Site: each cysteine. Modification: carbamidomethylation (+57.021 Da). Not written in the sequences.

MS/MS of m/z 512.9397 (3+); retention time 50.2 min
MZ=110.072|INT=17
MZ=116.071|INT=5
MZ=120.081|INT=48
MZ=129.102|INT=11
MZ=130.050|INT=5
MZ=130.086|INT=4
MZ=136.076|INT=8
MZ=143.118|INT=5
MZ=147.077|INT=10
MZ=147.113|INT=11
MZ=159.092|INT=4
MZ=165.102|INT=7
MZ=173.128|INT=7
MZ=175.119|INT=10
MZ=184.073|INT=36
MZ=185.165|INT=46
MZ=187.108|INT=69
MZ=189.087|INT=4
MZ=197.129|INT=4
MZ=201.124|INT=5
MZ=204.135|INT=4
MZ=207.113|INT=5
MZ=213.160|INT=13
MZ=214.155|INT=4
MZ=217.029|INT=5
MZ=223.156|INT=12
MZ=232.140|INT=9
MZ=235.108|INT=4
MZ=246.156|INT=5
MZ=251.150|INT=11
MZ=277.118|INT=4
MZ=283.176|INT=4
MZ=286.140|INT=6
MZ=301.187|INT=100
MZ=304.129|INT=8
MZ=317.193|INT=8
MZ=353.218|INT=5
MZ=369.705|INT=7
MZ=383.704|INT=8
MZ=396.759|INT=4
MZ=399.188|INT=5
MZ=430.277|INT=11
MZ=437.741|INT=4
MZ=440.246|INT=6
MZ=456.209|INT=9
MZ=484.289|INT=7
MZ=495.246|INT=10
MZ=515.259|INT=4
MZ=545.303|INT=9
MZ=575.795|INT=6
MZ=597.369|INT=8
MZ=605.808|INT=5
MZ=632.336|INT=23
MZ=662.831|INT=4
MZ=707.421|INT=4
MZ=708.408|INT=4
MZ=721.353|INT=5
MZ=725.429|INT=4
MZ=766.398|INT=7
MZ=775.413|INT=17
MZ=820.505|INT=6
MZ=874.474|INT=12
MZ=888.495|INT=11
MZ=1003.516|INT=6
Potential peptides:
* LVSSFEK(gg)SDLAAR 99%
Modified residues: a diglycine remnant of ubiquitin on K7; Chemical formula: C66H109N19O23; Bond coverage: 10 of 12; Source protein: Transporter, ABC superfamily (Breast cancer resistance protein) (A0A0F7SPT9); Organism: Phaffia rhodozyma; Precursor neutral mass: 1535.797 Da
Peak identities: 120.08 (immonium F), 175.12 (y1), 185.17 (a2), 213.16 (b2), 246.16 (y2), 317.19 (y3), 430.28 (y4), 437.74 (y7++), 545.30 (y5), 575.80 (y9++), 632.34 (y6), 662.83 (y11++), 874.47 (y7), 1003.52 (y8)

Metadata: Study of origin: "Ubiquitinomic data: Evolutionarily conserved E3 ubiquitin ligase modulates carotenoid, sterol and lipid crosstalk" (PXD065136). Sample species: Phaffia rhodozyma. The protease used was trypsin. Instrument: Q Exactive HF-X (fragmentation by HCD).